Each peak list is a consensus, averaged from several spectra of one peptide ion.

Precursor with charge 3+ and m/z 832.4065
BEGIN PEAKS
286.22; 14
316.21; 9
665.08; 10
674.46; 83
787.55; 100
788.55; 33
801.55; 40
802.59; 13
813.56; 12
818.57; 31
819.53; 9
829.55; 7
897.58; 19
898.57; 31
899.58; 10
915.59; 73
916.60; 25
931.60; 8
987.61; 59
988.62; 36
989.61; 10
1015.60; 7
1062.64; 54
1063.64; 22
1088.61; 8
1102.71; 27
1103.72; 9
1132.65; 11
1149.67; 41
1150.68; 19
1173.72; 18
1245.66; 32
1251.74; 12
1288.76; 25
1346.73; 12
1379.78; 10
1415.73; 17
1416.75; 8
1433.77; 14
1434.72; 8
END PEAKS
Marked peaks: 674.46 y5, 787.55 y6, 915.59 y7, 1062.64 y8, 1149.67 y9, 1379.78 y11, 801.55 b7, 987.61 b8, 1245.66 b10, 1346.73 b11, 1433.77 b12, 897.58 y7-H2O, 898.57 y7-NH3, 1132.65 y9-NH3, 665.08 b11-H2O++, 1415.73 b12-H2O, 286.22 b3-H2O or y2-NH3, 788.55 y6 M+1, 802.59 b7 M+1, 899.58 y7-NH3 M+1, 916.60 y7 M+1, 988.62 b8 M+1, 1063.64 y8 M+1, 1150.68 y9 M+1, 1416.75 b12-H2O M+1, 1434.72 b12 M+1
Best match: TSDIRDLWEETSFQLEELQR [probable]
Modifications: none
Chemical formula: C108H167N29O39
Calculated mass: 2494.1976 Da
Explained intensity: 81%
Bonds covered: 9 of 19

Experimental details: The biological source of the sample is Zea mays. Fragmentation mode: HCD. Fragment m/z values are accurate only to about 0.5.